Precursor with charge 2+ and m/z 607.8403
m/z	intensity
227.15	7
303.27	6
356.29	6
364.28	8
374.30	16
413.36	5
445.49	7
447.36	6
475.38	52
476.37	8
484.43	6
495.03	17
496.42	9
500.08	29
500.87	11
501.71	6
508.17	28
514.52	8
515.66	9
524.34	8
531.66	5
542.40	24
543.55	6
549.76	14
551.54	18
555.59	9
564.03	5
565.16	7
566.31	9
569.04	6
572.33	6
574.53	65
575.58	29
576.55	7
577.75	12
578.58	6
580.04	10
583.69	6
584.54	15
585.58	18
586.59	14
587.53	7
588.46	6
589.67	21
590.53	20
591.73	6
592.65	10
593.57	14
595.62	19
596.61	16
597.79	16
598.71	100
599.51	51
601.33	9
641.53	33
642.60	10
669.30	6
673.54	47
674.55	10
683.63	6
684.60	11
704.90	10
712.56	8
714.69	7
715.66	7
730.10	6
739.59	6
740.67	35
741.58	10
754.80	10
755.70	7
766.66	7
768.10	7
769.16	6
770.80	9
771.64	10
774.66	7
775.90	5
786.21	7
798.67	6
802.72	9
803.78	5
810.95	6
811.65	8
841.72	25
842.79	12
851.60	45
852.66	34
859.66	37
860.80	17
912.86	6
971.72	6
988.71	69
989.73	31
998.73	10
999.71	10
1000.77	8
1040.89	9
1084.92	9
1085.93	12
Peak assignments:
* 303.27 = y_2
* 374.30 = y_3
* 475.38 = y_4
* 574.53 = y_5
* 673.54 = y_6
* 802.72 = y_7
* 859.66 = y_8
* 988.71 = y_9
* 495.03 = y_9^2
* 551.54 = y_10^2
* 413.36 = b_4
* 542.40 = b_5
* 641.53 = b_6
* 740.67 = b_7
* 841.72 = b_8
* 971.72 = y_9-NH3
* 712.56 = a_7
* 598.71 = parent-H2O^2
* 476.37 = y_4 13C
* 543.55 = b_5 13C
* 575.58 = y_5 13C
* 642.60 = b_6 13C
* 674.55 = y_6 13C
* 741.58 = b_7 13C
* 803.78 = y_7 13C
* 842.79 = b_8 13C
* 860.80 = y_8 13C
* 989.73 = y_9 13C
Peptide: ILEGEVVTAQR (99%)
Molecular formula: C52H91N15O18
Calculated mass: 1213.6667 Da
Matched intensity: 47%
Observed mass: 1213.666 Da
Residues whose order the peaks leave open: Q10-R11

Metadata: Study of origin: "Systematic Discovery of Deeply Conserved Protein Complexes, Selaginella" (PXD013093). The biological material was derived from Selaginella moellendorffii. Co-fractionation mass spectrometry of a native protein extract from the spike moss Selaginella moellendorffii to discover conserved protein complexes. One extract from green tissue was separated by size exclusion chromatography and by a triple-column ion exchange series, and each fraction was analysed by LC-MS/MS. Recorded for this sample: run type: fraction series; material: green tissue; extract: native protein extract, size exclusion chromatography; fraction: SEC fraction 23. Protein digestion was performed with trypsin. Measured on Orbitrap Fusion Lumos. MS2 resolution: low (0.5 m/z tolerance).